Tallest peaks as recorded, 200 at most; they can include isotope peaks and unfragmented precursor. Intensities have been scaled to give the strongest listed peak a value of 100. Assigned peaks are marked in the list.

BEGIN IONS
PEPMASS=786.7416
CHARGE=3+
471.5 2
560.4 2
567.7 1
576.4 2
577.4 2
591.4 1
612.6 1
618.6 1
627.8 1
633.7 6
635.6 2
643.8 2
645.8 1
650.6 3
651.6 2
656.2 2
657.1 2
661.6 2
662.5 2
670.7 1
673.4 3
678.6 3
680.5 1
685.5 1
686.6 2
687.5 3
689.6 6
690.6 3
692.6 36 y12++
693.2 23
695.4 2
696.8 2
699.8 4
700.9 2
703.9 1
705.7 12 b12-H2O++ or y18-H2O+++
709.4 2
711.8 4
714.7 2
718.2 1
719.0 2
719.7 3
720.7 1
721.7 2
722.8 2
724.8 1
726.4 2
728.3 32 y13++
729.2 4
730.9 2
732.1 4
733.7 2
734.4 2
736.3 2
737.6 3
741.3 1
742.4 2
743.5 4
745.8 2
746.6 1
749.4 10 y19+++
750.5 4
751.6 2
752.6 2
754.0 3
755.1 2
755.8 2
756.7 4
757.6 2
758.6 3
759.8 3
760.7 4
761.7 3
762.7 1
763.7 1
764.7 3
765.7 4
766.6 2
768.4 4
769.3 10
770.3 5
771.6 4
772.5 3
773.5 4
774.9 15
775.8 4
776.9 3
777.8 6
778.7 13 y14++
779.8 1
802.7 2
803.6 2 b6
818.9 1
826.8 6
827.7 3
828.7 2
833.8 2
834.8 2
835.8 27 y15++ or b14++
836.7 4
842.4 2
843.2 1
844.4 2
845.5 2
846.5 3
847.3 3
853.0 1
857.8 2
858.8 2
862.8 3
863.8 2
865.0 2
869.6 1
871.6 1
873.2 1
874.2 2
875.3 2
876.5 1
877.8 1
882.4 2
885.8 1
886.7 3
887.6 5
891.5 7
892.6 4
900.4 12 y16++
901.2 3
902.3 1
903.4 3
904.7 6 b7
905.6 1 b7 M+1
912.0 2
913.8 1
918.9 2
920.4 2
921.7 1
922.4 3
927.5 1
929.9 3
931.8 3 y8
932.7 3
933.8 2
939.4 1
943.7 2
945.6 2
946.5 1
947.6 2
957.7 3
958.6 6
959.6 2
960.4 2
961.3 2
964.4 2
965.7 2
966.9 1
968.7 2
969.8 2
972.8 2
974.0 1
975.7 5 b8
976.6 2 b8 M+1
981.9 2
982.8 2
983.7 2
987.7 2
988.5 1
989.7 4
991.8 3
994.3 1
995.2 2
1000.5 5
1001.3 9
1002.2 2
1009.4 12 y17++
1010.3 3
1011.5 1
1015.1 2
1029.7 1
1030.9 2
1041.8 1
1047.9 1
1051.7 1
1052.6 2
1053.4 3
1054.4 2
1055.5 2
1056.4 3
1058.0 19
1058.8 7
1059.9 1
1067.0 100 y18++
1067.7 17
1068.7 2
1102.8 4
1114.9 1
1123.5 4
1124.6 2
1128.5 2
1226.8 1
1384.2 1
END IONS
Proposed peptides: {"IIDW(diox)ENTAPQQVEIAFKPAR": "toss-up"}

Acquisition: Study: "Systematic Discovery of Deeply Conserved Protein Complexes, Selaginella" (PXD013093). The sample material stems from Selaginella moellendorffii. Sample conditions: run type: fraction series; material: green tissue; extract: native protein extract, size exclusion chromatography; fraction: SEC fraction 26. Protease used: trypsin. The mass spectrometer used for acquisition was Orbitrap Fusion Lumos. Fragment m/z values are accurate only to about 0.5.